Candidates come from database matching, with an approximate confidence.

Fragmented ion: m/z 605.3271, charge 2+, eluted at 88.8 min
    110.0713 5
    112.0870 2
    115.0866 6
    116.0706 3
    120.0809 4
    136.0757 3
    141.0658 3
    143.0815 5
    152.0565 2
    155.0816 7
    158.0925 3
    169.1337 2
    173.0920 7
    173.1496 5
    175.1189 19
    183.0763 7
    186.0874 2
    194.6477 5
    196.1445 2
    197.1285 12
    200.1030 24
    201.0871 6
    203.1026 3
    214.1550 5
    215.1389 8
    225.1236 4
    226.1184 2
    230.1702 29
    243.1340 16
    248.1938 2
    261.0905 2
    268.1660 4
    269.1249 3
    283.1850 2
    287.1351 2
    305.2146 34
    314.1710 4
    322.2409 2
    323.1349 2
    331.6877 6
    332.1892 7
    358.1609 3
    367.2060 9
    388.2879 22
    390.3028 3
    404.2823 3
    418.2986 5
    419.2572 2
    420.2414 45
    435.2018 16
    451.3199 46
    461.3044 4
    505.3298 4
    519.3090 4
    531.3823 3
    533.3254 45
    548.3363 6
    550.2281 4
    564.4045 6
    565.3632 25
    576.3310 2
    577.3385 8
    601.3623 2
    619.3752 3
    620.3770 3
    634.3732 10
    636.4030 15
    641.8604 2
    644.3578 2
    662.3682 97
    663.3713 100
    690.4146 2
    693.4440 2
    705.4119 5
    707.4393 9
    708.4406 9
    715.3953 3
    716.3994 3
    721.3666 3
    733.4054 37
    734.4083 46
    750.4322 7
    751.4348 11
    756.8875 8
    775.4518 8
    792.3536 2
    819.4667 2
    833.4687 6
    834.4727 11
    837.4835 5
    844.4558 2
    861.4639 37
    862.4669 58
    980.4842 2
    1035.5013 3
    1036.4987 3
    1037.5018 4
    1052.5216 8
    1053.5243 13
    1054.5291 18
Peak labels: 112.0870 imm. R-NH3, 158.0925 y1-NH3, 175.1189 y1, 287.1351 y2-NH3, 305.2146 tag ion, 390.3028 a1, 418.2986 b1, 435.2018 y3, 531.3823 b2, 550.2281 y4, 775.4518 b4, 792.3536 y6
Proposed sequence: (+304.21)-ILEDMER, probability 90%
Modifications: a TMTpro tag on the N-terminus; Chemical formula: C45[13C]7H89N11[15N]2O17S; Explained intensity: 9%; Cleavages seen: 5 of 6; Source protein: UDP-N-acetylhexosamine pyrophosphorylase-like protein 1 (UAP1L1, Q3KQV9); Measured neutral mass: 1208.640 Da; Order taken from the database: M5-E6
Further peaks fit a co-eluting peptide: (+304.21)-DLEAQIEAANK(+304.21) [z=3] - 451.3199 y1, 533.3254 b2, 565.3632 y2, 636.4030 y3, 662.3682 b3, 707.4393 y4, 733.4054 b4, 861.4639 b5

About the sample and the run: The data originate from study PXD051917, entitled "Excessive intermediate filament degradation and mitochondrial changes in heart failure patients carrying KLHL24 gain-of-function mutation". The sample was taken from Homo sapiens. Enzyme used for proteolysis: trypsin. For these measurements the instrument was Orbitrap Exploris 480 and fragmentation was done by HCD.